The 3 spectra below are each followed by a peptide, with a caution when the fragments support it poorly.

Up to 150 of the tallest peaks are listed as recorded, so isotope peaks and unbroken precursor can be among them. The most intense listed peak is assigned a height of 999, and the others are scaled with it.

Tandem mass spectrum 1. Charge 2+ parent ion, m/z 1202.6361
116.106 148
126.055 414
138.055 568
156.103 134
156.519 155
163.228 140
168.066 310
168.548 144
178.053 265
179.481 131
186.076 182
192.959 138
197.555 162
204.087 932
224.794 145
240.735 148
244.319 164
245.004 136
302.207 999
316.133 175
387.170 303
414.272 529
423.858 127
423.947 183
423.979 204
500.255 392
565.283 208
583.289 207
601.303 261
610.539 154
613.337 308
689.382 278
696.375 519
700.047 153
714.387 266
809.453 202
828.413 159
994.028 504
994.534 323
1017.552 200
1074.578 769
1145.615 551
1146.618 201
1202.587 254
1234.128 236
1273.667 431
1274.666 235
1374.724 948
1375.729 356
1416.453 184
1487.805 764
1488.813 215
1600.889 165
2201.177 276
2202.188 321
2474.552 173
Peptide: TIPMSAIITQAGATGVTSSPGIK, carrying O-linked sugar of composition HexNAc1 (+203.079 Da) at an undetermined site 0.90
Assignments: y15 = 1374.724 | oxonium HexNAc = 204.087 | y12 = 1074.578 | y16 = 1487.805 | oxonium HexNAc fragment = 138.055 | y13 = 1145.615 | y4 = 414.272 | b7-H2O = 696.375 | y21++ = 994.028 | y14 = 1273.667 | internal PMSAI = 500.255 | y15 13C = 1375.729 | y21++ 13C = 994.534 | Y0 13C = 2202.188 | oxonium HexNAc-2H2O = 168.066 | internal PMSAII = 613.337 | internal PMSA = 387.170 | y7 = 689.382 | Y0 = 2201.177 | b7 = 714.387 | b6 = 601.303 | y14 13C = 1274.666 | y16 13C = 1488.813 | b6-H2O = 583.289 | b8-H2O = 809.453 | y13 13C = 1146.618 | y11 = 1017.552 | oxonium HexNAc-H2O = 186.076 | internal PMS = 316.133 | y17 = 1600.889

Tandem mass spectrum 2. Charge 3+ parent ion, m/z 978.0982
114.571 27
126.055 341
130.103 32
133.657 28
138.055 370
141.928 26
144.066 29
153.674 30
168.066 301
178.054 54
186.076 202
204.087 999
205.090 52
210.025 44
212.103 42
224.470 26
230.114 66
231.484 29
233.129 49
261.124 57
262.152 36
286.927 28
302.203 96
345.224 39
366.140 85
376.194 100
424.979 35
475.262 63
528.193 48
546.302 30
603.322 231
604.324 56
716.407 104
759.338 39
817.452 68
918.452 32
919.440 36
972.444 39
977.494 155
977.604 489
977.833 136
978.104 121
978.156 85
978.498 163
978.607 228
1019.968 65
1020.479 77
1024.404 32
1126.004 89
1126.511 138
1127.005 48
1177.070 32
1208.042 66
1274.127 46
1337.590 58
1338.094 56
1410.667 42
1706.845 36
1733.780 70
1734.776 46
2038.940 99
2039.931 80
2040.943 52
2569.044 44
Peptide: no peptide assigned

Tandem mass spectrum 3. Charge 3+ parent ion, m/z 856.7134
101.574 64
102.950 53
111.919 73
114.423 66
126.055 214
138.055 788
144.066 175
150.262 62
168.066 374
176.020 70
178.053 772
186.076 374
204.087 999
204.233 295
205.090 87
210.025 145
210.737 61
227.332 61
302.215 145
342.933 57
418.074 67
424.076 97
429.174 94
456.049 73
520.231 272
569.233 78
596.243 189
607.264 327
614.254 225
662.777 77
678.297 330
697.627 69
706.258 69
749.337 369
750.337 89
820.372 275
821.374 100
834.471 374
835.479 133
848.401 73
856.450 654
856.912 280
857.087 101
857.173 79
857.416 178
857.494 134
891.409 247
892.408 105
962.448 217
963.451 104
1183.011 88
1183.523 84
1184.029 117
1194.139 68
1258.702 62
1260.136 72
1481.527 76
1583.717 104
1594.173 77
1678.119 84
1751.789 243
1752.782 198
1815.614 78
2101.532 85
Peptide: unidentified

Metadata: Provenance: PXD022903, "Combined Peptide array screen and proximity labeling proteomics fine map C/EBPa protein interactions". The biological source of the sample is Homo sapiens. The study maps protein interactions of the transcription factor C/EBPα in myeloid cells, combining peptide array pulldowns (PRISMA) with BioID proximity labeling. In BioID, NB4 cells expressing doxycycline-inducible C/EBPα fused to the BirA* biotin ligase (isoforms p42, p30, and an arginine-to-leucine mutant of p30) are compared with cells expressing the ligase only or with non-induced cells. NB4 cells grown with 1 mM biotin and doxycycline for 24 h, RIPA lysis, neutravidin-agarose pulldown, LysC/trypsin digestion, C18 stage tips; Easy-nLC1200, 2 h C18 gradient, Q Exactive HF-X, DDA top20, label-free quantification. Conditions of this sample: strain: NB4; material: cells; extract: neutravidin pulldown of biotinylated proteins; method: BioID, label-free DDA, Q Exactive HF-X. Digestion protease: trypsin. The data were collected using HCD fragmentation.